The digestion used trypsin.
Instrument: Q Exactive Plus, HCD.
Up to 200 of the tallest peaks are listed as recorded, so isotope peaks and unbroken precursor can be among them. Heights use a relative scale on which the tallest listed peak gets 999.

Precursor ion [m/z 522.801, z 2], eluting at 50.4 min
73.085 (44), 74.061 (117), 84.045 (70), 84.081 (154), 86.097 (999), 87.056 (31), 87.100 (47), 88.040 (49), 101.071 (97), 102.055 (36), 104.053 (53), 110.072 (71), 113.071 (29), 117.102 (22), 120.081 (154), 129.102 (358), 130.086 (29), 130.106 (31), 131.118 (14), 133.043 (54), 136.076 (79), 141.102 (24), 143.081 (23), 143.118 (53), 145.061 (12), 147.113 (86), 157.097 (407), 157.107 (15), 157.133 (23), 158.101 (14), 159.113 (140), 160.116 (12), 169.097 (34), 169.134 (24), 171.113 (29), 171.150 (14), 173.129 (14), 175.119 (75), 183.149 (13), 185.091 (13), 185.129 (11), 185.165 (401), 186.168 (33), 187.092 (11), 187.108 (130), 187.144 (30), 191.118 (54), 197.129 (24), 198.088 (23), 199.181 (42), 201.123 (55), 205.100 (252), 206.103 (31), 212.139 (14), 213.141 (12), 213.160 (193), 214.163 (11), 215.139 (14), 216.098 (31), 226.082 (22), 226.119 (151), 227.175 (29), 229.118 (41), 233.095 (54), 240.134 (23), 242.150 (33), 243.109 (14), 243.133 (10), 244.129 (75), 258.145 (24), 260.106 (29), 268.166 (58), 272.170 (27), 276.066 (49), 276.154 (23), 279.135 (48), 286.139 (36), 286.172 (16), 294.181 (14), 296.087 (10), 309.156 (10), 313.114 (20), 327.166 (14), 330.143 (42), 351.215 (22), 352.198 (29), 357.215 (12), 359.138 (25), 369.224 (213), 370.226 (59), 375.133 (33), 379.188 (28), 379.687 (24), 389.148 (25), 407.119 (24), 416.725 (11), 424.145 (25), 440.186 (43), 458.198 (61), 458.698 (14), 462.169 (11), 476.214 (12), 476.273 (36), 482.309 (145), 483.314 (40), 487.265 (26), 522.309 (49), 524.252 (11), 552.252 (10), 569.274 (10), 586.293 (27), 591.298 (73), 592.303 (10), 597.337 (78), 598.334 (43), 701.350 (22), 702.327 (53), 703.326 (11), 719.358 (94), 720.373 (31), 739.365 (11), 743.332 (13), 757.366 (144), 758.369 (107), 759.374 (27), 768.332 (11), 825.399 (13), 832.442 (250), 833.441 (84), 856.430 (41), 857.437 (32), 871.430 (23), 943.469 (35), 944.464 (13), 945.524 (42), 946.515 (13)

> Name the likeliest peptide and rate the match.
VLLQDSLEK (confidence 0.99)

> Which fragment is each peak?
147.11 y1+, 276.15 y2+, 476.27 y4+, 591.30 y5+, 719.36 y6+, 832.44 y7+, 416.73 y7++, 945.52 y8+, 213.16 b2+, 129.10 y1-H2O+, 130.09 y1-NH3+, 258.15 y2-H2O+, 701.35 y6-H2O+, 702.33 y6-NH3+, 185.17 a2+, 84.05 imm. E-H2O, 84.08 imm. K-NH3, 86.10 imm. L/I, 88.04 imm. D, 101.07 imm. Q, 102.06 imm. E, 87.10 imm. L/I 13C, 130.11 y1-H2O+ 13C, 186.17 a2+ 13C, 214.16 b2+ 13C, 592.30 y5+ 13C, 703.33 y6-NH3+ 13C, 833.44 y7+ 13C
Probable second peptide in the scan: VSVC[Carbamidomethyl]DIPPR [z=2] - 175.12 y1+, 187.11 b2+, 272.17 y2+, 369.22 y3+, 482.31 y4+, 597.34 y5+, 757.37 y6+, 856.43 y7+, 943.47 y8+